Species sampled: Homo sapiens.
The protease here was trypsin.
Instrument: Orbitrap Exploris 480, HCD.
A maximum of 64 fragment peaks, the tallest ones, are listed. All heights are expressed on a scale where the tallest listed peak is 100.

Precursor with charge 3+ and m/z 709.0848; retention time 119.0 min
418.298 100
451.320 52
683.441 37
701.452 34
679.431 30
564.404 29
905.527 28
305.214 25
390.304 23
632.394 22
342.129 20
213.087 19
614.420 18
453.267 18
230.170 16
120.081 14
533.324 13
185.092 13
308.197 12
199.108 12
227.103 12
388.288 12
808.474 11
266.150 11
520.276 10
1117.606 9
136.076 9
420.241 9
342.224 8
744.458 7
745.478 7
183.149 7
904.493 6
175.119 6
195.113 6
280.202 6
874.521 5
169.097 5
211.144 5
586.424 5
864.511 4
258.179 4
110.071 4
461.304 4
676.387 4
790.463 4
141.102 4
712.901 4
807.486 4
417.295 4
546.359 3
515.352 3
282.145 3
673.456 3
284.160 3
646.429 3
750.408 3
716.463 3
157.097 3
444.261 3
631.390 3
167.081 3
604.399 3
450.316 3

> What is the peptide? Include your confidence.
(tmtpro)-IPVSPPLPDPEDLK(tmtpro) [confident, 99%]

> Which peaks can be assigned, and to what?
418.298 → b1
451.320 → y1
683.441 → b4-H2O
701.452 → b4
679.431 → y3
564.404 → y2
905.527 → y5
305.214 → cleaved tag
390.304 → a1
342.129 → int(DPE)
213.087 → int(PD)
614.420 → b3
453.267 → y5(2+)
185.092 → int(SP)
308.197 → int(PPL)
199.108 → int(PE-CO)
227.103 → int(PE)
808.474 → y4
266.150 → int(PVS-H2O)
520.276 → int(PPLPD)
1117.606 → y7
183.149 → int(PL-CO)
195.113 → int(PP)
211.144 → int(PL)
586.424 → a3
790.463 → y4-H2O
712.901 → y10(2+)
515.352 → b2
282.145 → int(SPP)
673.456 → a4
284.160 → int(PVS)
157.097 → int(SP-CO)
444.261 → y5-H2O(2+)
167.081 → int(SP-H2O)

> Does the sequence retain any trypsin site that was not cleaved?
There are none.

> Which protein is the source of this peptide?
Nascent polypeptide-associated complex subunit alpha, muscle-specific form (NACA, E9PAV3), residues 503 to 516.

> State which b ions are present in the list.
b1, b2, b3 and b4.